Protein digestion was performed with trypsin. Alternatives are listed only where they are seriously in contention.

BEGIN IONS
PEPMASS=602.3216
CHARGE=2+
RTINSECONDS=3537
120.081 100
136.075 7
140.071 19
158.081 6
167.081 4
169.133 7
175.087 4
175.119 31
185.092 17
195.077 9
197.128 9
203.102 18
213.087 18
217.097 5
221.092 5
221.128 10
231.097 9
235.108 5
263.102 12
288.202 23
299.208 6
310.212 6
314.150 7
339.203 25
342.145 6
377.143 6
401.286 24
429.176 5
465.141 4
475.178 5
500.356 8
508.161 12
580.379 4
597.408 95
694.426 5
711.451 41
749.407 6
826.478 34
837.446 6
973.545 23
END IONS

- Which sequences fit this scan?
  ETFDNPVIIR - very high

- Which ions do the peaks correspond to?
  - 120.081: imm. F
- 597.408: y5
- 711.451: y6
- 826.478: y7
- 175.119: y1
- 401.286: y3
- 973.545: y8
- 288.202: y2
- 203.102: a2
- 213.087: b2-18
- 263.102: internal-FD
- 231.097: b2
- 197.128: internal-PV
- 500.356: y4
- 169.133: internal-PV-28
- 377.143: internal-FDN
- 310.212: internal-PVI
- 299.208: y5^2
- 694.426: y6-17
- 235.108: internal-FD-28
- 475.178: b4-18
- 580.379: y5-17

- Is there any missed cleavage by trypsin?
  No.

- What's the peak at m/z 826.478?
  The ion observed at m/z 826.478 is y7. It represents the last 7 residues (DNPVIIR), charge 1+.

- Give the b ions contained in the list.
  b2.